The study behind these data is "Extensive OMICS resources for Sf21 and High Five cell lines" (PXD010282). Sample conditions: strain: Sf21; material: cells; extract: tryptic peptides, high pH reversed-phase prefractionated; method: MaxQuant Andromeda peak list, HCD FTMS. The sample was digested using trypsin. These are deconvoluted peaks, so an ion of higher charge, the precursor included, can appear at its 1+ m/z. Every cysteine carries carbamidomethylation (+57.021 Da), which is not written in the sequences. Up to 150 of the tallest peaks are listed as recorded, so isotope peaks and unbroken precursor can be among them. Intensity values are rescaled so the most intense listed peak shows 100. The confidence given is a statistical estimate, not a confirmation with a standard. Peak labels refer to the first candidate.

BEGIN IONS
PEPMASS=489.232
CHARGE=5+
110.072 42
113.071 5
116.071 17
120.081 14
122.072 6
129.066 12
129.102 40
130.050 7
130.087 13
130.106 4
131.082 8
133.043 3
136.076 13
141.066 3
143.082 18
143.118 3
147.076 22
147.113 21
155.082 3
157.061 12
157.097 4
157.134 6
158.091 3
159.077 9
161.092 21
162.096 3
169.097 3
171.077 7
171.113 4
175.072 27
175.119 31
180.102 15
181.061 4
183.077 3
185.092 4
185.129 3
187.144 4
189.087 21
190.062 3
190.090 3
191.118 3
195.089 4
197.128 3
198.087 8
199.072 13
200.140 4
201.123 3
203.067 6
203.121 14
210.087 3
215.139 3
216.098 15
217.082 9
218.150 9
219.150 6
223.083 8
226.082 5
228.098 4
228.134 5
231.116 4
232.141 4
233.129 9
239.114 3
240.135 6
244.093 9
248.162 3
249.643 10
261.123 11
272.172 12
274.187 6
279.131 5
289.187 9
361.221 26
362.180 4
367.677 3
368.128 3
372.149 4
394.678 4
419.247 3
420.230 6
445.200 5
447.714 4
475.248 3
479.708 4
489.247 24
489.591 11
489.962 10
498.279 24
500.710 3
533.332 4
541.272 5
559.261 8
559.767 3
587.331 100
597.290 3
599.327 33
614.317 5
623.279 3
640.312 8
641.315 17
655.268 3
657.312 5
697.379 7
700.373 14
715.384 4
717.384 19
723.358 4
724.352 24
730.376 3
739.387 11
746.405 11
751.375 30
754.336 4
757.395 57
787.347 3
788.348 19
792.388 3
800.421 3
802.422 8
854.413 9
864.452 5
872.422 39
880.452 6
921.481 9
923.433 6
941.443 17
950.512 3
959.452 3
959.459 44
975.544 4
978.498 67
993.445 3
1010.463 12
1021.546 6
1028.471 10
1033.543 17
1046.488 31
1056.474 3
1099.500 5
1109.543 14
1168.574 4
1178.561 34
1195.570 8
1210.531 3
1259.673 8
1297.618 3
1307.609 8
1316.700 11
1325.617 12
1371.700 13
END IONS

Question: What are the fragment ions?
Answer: y1 at 175.119 | y2 at 274.187 | y3 at 361.221 | y4 at 498.279 | y4 2+ at 249.643 | y5 at 599.327 | y6 at 700.373 | y7 at 757.395 | y8 at 872.422 | y9 at 959.459 | y10 at 1046.488 | y11 2+ at 559.261 | y13 3+ at 445.200 | b5 at 614.317 | b6 at 751.375 | b7 at 864.452 | b8 at 921.481 | b9 at 978.498 | b10 at 1109.543 | b12 at 1325.617 | y1-NH3 at 158.091 | y7-H2O at 739.387 | y8-H2O at 854.413 | y9-H2O at 941.443 | y10-H2O at 1028.471 | b2-H2O at 240.135 | b5-NH3 at 597.290 | b6-NH3 2+ at 367.677 | b11-H2O at 1178.561 | b12-H2O at 1307.609 | a9 at 950.512 | a12 at 1297.618 | internal-AS-CO at 131.082 | internal-AS-H2O at 141.066 | internal-LG-CO at 143.118 | internal-SS-CO at 147.076 | internal-SS-H2O at 157.061 | internal-AS at 159.077 | internal-LG at 171.113 | internal-SS at 175.072 | internal-SE-CO at 189.087 | internal-SE-H2O at 199.072 | internal-NL-CO at 200.140 | internal-SD at 203.067 | internal-EN-CO at 216.098 | internal-SE at 217.082 | internal-EN-H2O at 226.082 | internal-NL at 228.134 | internal-TH at 239.114 | internal-EN at 244.093 | imm. H at 110.072 | internal-SE-CO 13C at 190.090 | y11 2+ 13C at 559.767

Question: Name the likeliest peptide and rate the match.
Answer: {"KENLEHLGGMSEASSDGTTHSVR": "confident, 99%"}